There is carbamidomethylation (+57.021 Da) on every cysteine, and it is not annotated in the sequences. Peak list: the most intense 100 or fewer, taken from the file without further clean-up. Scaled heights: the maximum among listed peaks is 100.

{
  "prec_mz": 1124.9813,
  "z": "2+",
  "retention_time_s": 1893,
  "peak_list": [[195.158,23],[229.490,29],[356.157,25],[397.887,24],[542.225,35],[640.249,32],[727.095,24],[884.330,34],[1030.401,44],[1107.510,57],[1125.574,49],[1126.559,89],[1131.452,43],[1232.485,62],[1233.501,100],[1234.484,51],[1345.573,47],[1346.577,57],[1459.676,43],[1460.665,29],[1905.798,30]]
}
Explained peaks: b5-H2O+ 542.23; y5+ 640.25; y8+ 1030.40; y9+ 1131.45; y10+ 1232.49; y11+ 1345.57; y11+ isotope 1346.58
Leading candidate: ESQNTCALLTTFNECDMSK
Probability correct: 0.90
Mods: only the fixed ones
Molecular formula: C90H145N25O36S3
Calculated mass: 2247.9446 Da
Explained intensity: 34%
Bond coverage: 5 of 18
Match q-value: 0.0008

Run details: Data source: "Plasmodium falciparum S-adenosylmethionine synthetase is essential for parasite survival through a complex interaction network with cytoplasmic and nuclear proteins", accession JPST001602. Recorded for this sample: organism: Plasmodium falciparum; strain: NF54; extract: streptavidin pull-down of biotinylated proteins; method: nanoLC-MS/MS Orbitrap Exploris 480 DDA positive mode. Proteolysis was carried out with trypsin. Fragmentation method: HCD.